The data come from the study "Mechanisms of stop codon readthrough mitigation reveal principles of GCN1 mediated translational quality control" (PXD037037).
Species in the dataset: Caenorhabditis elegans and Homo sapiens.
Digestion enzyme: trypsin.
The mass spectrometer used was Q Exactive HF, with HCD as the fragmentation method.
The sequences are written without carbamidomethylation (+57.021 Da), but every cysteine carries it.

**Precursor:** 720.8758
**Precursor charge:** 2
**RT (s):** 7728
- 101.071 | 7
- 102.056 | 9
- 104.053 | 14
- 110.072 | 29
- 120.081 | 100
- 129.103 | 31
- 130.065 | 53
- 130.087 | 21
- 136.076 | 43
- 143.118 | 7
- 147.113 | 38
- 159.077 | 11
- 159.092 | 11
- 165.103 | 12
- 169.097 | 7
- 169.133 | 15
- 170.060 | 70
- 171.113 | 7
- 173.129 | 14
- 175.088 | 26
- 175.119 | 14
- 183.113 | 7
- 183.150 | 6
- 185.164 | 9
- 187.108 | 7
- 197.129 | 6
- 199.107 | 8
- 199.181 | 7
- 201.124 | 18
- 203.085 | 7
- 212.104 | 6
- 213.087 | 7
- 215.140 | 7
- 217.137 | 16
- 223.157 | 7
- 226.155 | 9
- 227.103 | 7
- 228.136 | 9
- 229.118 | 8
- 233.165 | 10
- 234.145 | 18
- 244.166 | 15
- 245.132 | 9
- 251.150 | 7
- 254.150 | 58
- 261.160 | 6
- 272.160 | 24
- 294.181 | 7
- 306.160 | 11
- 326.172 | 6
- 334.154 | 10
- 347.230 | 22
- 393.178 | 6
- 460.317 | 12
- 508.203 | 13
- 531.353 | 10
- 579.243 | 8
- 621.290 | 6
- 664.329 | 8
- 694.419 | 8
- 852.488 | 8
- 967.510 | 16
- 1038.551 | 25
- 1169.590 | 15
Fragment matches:
147.113 → y1+ +K
234.145 → y2+ +S
347.230 → y3+ +L
460.317 → y4+ +I
531.353 → y5+ +A
694.419 → y6+ +Y
852.488 → y8+ +SA
967.510 → y9+ +D
1038.551 → y10+ +A
1169.590 → y11+ +M
159.077 → b2+ +AS
272.160 → b3+ +I
129.103 → y1-H2O+
130.087 → y1-NH3+
254.150 → b3-H2O+
244.166 → a3+
393.178 → internal SAYA
104.053 → immonium M
136.076 → immonium Y
Proposed peptides: {"ASIMADSAYAILSK": "99%"}
Molecular formula: C63H105N15O21S; Error: +2.8 ppm; Explained intensity: 39%; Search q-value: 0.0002; Species: Caenorhabditis elegans; Measured neutral mass: 1439.737 Da